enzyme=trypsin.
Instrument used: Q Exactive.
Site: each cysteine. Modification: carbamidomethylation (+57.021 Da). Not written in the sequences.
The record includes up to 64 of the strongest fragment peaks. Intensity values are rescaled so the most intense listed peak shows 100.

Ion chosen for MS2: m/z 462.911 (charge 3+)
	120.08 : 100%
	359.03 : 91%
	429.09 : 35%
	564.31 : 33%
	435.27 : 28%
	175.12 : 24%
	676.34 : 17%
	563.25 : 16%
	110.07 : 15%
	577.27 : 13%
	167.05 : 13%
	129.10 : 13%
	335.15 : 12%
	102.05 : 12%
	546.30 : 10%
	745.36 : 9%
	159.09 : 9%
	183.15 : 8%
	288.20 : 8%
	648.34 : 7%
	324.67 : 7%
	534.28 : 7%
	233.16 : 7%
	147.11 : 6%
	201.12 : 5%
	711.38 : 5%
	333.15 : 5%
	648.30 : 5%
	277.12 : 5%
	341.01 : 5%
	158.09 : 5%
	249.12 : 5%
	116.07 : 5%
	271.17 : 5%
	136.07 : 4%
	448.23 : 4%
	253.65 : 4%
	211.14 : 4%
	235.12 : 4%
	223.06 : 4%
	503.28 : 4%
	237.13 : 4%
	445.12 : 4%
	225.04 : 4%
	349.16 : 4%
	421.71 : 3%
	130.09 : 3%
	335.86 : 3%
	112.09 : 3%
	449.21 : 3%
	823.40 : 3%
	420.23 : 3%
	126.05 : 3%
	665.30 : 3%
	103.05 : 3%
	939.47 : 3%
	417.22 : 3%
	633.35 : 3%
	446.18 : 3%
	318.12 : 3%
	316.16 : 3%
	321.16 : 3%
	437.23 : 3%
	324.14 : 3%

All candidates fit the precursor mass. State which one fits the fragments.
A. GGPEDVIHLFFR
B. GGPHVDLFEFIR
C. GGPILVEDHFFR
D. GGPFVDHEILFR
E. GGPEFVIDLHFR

Candidate B: GGPHVDLFEFIR. The counts of b and y ions that match are 1 for A, 10 for B, 1 for C, 2 for D and 1 for E.

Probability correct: 99%
Marked peaks: 175.12 y1 +R | 288.20 y2 +I | 435.27 y3 +F | 564.31 y4 +E | 711.38 y5 +F | 349.16 b4 | 448.23 b5 +V | 563.25 b6 +D | 676.34 b7 +L | 823.40 b8 +F | 158.09 y1-NH3 | 271.17 y2-NH3 | 546.30 y4-H2O | 321.16 a4 | 420.23 a5 | 648.34 a7 | 235.12 int(PH) | 237.13 int(HV) | 249.12 int(FE-CO) | 277.12 int(FE) | 102.05 immonium E | 110.07 immonium H | 112.09 immonium R-NH3 | 120.08 immonium F